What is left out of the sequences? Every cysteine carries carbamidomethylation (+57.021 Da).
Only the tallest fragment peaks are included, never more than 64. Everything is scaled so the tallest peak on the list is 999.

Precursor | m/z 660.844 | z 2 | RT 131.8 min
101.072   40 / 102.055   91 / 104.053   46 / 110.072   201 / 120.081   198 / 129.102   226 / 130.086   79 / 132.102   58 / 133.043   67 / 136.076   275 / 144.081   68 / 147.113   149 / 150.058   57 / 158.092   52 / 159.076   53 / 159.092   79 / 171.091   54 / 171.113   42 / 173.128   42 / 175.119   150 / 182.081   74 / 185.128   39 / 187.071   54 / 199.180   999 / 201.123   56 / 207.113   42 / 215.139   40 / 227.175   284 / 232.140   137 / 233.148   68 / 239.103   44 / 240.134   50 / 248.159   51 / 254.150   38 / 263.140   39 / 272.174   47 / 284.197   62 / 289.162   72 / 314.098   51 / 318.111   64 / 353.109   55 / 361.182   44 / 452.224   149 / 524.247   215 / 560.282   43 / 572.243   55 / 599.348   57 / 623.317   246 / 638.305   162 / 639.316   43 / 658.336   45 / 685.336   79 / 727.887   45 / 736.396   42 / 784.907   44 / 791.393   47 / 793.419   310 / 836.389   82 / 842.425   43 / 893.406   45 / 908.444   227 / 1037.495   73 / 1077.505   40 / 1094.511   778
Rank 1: LIGEDGLVYEGR (99%)
Theoretical neutral mass: 1319.6721 Da
Species: Homo sapiens
Observed mass: 1319.673 Da
Order not shown by the fragments: none
Labelled peaks:
199.18 a2
1094.51 y10
793.42 y7
227.18 b2
136.08 immonium Y
623.32 y5
908.44 y8
524.25 y4
175.12 y1
232.14 y2
102.06 immonium E
1037.50 y9
284.20 b3
187.07 int(GE)
159.08 int(GE-CO)
158.09 y1-NH3
361.18 y3
736.40 y6
171.11 int(IG)
263.14 int(VY)

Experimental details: Sampled organism(s): Homo sapiens. Conditions of this sample: material: peripheral blood mononuclear cell nuclear extract; treatment: none (nuclear proteome); extract: nuclear extract, FASP digest; method: label-free, UPS2 spike-in. Note that fragmentation was by HCD.